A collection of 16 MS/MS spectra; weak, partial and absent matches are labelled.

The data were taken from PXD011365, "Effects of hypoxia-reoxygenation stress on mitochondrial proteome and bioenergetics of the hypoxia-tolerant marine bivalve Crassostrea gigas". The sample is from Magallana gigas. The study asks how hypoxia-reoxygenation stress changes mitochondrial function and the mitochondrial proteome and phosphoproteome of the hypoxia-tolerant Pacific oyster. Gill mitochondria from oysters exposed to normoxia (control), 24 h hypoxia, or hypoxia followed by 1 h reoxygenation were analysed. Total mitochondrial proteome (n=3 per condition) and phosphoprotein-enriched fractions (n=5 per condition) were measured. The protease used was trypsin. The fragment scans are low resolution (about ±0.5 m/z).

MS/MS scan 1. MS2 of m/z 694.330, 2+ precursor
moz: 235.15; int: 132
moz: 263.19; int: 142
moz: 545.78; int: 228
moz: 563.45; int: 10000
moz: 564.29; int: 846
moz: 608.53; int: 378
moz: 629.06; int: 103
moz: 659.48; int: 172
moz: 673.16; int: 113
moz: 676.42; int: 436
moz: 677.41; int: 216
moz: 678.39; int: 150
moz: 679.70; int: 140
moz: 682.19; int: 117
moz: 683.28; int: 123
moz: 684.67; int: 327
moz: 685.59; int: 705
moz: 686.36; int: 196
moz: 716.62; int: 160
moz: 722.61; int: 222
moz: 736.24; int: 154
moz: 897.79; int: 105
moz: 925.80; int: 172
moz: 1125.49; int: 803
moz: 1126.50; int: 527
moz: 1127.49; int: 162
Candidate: not identified

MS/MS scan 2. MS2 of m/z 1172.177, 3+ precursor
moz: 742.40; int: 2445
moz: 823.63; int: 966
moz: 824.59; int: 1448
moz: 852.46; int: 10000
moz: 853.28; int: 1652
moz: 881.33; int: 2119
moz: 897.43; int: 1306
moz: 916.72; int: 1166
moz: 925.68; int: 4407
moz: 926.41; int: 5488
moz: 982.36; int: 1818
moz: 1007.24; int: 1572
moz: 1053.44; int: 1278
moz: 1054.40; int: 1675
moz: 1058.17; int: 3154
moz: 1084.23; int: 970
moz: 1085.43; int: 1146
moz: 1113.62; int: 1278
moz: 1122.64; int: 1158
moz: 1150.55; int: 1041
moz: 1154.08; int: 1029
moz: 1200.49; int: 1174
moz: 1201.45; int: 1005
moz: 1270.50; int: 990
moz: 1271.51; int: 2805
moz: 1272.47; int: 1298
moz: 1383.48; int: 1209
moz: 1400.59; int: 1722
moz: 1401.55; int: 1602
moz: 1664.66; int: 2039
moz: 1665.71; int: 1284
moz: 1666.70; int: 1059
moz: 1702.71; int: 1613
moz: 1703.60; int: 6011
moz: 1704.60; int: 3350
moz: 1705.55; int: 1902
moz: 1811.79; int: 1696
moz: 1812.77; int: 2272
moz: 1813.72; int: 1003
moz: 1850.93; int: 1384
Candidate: unassigned

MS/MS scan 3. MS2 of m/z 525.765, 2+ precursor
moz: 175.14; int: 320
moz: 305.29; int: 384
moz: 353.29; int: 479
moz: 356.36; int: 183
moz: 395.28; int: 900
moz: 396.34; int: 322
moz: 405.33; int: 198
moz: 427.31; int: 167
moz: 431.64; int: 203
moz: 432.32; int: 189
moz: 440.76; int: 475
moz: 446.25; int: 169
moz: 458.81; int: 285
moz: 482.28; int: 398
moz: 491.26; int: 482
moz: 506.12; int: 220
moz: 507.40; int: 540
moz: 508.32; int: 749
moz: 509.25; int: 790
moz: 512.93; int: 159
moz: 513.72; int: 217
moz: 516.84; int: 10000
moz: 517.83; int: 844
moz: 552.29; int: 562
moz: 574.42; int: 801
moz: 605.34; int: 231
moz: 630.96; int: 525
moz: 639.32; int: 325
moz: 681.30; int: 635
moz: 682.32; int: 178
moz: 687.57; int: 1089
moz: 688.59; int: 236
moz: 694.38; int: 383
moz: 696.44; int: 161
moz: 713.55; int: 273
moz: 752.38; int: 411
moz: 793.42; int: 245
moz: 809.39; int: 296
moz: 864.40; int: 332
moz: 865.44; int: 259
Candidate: VAQFSDVER
How sure: 65%
Fragment assignments: 516.84 is prec-H2O²⁺; 440.76 is y7²⁺; 752.38 is y6; 175.14 is y1; 605.34 is y5; 446.25 is b4

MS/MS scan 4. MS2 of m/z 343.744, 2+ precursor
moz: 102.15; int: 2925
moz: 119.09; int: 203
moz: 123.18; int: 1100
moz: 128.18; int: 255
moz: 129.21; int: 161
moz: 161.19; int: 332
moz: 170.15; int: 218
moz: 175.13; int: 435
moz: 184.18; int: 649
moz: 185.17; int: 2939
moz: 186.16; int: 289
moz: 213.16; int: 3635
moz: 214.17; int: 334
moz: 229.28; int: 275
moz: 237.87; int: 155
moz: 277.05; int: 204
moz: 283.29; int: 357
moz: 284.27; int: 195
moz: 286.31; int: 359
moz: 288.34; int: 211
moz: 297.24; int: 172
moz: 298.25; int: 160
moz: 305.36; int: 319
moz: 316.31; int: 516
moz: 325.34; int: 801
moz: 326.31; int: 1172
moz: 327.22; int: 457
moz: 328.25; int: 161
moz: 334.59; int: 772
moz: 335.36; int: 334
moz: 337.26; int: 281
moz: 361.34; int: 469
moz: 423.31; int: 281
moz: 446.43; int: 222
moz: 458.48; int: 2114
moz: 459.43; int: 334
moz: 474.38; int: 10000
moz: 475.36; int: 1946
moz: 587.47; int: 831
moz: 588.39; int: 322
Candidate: unknown

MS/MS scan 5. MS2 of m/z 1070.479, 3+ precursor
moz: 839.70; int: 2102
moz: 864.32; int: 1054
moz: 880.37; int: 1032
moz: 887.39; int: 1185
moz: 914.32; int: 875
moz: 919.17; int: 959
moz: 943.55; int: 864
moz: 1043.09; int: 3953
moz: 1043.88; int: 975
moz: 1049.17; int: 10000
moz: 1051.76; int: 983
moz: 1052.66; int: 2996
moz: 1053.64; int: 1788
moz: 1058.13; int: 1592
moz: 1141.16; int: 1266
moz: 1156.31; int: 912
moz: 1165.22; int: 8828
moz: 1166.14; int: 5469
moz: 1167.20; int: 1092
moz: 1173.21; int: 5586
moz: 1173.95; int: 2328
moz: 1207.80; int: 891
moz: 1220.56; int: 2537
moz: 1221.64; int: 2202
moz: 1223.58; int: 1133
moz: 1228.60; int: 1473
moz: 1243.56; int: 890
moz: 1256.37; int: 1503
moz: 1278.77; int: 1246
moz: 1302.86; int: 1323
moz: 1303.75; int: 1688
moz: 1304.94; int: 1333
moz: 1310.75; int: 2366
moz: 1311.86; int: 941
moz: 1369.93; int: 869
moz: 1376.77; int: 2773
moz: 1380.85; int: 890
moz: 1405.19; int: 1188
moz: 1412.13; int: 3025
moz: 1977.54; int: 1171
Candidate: unknown

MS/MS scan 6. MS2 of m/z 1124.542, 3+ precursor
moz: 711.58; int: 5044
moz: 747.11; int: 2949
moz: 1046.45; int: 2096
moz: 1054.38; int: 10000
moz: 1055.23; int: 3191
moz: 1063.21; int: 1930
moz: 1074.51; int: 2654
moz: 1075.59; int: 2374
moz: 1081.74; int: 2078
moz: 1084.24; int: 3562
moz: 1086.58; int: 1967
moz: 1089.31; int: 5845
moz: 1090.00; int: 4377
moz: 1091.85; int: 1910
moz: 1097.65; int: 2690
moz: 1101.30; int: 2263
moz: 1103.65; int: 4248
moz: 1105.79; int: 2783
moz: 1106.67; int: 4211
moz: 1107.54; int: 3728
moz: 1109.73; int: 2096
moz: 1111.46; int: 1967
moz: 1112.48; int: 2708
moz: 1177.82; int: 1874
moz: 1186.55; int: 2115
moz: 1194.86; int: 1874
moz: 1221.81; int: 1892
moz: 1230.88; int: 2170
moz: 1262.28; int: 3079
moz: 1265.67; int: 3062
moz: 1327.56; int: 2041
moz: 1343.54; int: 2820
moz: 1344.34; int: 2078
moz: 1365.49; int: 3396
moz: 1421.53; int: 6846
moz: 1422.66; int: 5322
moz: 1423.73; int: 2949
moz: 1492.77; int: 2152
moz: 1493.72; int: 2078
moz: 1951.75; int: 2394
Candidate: no reliable match

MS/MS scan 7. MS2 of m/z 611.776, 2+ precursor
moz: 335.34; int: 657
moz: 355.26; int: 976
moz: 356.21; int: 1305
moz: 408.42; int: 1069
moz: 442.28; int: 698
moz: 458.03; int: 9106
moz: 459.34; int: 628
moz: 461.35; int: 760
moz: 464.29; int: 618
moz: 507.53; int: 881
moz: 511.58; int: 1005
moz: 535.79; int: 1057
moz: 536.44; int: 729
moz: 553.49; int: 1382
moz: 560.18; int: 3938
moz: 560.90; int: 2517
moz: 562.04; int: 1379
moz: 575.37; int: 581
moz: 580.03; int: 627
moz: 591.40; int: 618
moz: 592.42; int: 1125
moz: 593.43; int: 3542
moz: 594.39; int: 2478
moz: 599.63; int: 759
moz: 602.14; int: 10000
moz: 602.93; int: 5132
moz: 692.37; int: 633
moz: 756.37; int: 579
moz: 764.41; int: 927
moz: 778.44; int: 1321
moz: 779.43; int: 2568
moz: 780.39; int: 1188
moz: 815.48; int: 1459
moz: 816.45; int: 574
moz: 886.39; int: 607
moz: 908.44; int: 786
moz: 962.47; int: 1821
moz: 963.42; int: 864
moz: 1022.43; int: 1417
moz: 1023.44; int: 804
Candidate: unassigned

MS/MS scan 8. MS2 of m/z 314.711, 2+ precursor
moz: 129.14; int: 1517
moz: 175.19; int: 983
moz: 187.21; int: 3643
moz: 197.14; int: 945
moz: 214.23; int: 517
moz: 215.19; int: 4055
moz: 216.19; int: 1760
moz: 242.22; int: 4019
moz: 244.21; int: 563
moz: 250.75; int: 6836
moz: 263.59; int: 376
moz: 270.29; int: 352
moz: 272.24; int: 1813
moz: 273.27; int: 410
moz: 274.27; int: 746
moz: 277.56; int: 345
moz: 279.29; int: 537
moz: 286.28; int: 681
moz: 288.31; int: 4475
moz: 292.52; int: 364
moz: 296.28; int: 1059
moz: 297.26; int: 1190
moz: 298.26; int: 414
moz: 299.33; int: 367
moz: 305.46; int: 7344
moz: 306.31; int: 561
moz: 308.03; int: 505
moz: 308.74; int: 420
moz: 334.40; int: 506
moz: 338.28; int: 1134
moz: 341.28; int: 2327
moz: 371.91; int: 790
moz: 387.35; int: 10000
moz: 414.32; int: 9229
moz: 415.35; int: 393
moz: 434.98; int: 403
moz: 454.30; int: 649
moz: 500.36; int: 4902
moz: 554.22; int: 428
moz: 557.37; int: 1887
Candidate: no reliable match

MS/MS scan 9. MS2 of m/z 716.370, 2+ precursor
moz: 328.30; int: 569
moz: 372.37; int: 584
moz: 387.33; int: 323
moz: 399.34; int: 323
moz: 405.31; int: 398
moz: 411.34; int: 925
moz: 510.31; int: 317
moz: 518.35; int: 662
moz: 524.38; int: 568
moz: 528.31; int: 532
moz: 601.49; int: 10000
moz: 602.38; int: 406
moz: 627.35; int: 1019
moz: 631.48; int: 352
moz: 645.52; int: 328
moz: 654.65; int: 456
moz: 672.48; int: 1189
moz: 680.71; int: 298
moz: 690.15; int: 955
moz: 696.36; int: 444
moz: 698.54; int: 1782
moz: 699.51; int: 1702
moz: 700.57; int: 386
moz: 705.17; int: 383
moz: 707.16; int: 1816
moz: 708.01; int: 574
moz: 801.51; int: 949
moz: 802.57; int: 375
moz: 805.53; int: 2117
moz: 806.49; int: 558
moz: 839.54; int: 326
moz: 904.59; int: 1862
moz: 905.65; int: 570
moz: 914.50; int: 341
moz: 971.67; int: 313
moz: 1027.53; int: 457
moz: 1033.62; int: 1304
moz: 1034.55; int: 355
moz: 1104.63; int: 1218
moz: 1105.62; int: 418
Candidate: no confident match

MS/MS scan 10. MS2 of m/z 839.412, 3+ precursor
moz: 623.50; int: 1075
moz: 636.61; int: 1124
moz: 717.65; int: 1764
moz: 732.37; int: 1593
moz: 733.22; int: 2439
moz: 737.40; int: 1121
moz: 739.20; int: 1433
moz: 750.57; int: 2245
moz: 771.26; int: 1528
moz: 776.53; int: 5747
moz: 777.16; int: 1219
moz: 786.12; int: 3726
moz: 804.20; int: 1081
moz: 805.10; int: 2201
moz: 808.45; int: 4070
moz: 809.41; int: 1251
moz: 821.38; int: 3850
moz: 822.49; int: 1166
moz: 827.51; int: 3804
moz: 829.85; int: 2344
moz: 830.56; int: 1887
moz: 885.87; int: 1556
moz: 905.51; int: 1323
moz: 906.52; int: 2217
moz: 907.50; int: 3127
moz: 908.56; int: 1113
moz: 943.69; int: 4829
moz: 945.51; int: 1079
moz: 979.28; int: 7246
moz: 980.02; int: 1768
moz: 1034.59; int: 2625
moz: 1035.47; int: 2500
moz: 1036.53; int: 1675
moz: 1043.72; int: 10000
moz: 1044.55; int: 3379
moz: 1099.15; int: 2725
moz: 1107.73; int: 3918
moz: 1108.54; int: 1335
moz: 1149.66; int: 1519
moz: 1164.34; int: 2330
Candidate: no confident match

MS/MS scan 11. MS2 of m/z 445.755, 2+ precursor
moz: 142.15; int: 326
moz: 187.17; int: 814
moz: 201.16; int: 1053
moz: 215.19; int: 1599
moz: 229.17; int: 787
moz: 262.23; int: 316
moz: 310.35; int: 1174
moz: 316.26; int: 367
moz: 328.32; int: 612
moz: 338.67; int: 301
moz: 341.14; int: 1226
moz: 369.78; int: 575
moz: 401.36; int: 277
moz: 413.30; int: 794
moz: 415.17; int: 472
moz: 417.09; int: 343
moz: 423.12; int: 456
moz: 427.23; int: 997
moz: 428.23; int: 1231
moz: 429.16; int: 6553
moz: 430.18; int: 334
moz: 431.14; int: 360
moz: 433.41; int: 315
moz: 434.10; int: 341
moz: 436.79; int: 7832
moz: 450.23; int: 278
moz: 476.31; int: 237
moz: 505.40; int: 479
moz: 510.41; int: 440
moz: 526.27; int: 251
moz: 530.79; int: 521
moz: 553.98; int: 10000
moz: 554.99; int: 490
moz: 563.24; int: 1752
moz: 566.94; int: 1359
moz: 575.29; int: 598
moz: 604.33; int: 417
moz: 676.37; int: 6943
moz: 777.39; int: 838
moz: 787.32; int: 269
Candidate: LTLLGMDK
How sure: 85%
Bond coverage: 5 of 7
Fragment assignments: 436.79 is prec-H2O²⁺; 676.37 is y6; 563.24 is y5; 215.19 is b2; 310.35 is b3-H2O; 777.39 is y7; 187.17 is a2; 413.30 is a4; 328.32 is b3; 262.23 is y2; 338.67 is y6²⁺; 450.23 is y4

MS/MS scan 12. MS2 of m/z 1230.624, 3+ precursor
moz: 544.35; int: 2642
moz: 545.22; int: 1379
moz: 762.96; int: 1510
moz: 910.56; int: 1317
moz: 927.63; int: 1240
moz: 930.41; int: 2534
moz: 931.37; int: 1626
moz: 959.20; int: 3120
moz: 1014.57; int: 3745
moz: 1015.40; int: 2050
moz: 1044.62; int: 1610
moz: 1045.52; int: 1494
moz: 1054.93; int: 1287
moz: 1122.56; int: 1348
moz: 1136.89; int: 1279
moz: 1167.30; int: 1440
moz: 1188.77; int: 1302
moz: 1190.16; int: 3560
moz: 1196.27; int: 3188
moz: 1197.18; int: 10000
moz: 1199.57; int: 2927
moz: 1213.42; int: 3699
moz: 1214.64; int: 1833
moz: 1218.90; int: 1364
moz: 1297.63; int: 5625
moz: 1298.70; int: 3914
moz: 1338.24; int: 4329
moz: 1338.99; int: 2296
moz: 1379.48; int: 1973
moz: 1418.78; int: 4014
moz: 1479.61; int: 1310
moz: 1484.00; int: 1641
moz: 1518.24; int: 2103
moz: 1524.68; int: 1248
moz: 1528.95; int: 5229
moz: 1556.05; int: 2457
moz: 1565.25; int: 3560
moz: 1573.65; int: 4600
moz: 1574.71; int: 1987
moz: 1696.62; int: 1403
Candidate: none found

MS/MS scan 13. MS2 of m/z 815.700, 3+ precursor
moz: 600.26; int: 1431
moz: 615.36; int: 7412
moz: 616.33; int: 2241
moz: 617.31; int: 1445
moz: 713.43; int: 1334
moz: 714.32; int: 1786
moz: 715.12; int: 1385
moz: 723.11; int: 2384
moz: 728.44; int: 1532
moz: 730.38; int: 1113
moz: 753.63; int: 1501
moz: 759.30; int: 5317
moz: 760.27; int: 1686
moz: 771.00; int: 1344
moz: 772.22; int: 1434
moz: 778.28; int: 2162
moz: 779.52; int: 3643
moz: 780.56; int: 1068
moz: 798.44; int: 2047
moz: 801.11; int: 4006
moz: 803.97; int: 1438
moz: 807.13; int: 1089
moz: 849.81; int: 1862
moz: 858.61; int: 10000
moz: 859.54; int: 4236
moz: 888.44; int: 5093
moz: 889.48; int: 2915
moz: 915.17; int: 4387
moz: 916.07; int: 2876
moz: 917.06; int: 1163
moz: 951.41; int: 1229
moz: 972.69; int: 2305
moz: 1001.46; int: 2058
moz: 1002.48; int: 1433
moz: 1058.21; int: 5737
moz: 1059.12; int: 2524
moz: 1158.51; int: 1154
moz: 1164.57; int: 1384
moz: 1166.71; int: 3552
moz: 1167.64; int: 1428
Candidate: no reliable match

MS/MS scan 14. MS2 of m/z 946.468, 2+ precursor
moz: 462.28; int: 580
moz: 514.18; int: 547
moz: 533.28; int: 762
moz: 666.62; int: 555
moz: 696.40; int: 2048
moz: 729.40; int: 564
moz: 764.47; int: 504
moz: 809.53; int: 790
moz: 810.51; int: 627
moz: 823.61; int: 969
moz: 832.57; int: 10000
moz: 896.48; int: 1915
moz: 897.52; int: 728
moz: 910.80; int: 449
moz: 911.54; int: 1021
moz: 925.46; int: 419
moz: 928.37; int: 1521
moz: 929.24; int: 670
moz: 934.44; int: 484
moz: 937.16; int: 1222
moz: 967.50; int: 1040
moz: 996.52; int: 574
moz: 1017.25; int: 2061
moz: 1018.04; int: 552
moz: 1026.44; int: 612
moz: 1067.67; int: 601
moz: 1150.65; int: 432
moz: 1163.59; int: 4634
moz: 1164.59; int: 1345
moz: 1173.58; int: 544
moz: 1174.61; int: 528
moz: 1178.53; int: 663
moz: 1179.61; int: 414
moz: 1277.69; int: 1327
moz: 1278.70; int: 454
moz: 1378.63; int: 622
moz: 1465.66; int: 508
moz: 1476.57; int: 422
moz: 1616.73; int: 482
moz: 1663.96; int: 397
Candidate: none found

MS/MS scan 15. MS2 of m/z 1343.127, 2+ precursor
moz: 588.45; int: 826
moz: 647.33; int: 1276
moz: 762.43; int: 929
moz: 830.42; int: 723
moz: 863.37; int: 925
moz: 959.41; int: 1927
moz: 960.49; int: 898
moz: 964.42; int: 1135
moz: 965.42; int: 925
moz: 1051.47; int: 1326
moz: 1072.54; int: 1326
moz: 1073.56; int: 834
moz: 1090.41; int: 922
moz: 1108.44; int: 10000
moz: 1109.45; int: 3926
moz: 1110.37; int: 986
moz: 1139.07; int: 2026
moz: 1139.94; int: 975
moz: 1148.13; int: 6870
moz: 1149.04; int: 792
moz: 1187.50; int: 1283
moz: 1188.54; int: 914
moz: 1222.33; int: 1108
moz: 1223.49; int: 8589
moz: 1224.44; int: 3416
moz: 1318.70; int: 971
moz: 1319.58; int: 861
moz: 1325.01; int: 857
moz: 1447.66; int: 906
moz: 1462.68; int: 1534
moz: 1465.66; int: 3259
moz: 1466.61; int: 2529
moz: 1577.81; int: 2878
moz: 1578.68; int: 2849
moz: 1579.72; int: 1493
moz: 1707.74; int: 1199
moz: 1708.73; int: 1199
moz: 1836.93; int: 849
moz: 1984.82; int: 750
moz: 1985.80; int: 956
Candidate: no peptide assigned

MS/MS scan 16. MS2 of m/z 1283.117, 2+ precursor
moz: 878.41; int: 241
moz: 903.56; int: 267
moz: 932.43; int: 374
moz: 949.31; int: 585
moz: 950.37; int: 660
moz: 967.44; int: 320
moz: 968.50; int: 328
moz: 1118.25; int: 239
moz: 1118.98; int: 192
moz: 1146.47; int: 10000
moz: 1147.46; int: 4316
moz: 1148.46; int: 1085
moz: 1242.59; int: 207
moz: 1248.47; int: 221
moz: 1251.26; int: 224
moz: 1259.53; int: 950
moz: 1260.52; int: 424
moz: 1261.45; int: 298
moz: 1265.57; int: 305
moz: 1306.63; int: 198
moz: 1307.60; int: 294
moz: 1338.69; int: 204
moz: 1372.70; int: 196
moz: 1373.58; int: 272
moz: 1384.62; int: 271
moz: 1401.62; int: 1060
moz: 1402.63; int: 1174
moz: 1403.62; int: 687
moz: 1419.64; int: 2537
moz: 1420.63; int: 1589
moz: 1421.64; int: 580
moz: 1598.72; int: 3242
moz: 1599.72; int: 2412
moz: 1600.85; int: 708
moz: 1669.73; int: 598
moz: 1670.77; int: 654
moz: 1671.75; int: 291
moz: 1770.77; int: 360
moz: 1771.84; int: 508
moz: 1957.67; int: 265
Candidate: LSNM(+15.99)FWTAPELIPGC(+57.02)NTLDDVR
How sure: 90%
Bond coverage: 6 of 21
Fragment assignments: 1146.47 is y10; 1147.46 is y10 iso1; 1598.72 is y14; 1419.64 is b12; 1599.72 is y14 iso1; 1420.63 is b12 iso1; 1402.63 is b12-NH3; 1401.62 is b12-H2O; 1259.53 is y11; 1403.62 is b12-NH3 iso1; 950.37 is b8-NH3; 1670.77 is y15 iso1; 1669.73 is y15; 949.31 is b8-H2O; 1260.52 is y11 iso1; 1770.77 is y16; 967.44 is b8; 878.41 is b7-H2O; 1242.59 is y11-NH3; 1306.63 is b11; 1372.70 is y12